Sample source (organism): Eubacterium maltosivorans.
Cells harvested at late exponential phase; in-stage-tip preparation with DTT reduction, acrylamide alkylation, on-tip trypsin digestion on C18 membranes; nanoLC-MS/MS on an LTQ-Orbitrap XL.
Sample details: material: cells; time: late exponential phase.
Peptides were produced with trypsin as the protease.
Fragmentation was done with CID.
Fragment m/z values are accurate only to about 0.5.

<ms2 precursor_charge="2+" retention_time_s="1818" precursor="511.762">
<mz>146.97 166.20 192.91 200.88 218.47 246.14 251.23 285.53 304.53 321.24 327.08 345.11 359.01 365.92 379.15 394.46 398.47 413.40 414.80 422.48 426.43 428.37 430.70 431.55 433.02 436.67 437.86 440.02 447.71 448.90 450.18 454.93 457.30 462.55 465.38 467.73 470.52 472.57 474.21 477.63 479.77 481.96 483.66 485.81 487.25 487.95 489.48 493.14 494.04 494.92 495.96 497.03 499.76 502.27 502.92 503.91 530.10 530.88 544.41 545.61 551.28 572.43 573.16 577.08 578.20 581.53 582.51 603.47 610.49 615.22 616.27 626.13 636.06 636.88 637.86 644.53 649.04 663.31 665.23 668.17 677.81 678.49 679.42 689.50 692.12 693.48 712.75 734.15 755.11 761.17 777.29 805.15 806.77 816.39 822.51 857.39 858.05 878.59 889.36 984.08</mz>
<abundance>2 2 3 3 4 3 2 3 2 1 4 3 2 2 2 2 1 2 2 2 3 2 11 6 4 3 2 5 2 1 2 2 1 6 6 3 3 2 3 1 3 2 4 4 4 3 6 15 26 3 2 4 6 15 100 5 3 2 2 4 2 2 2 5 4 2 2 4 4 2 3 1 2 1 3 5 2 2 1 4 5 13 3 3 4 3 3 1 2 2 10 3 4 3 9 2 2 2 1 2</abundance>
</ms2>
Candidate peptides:
1. SGTVTMDIAK [99%]
Calculated monoisotopic mass: 1021.5114 Da
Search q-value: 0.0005
Protein match: Large ribosomal subunit protein uL1 (rplA, A0A4P9CC81)
Taxon: Eubacterium maltosivorans
Precursor neutral mass: 1021.509 Da
Residues whose order the peaks leave open: S1-T3, T5-D7, A9-K10
Fragment ions: 327.08 -> b4-H2O | 345.11 -> b4 | 430.70 -> y8-H2O^2 | 502.92 -> prec-H2O^2 | 678.49 -> y6 | 679.42 -> y6 M+1 | 692.12 -> b7 | 777.29 -> y7 | 805.15 -> b8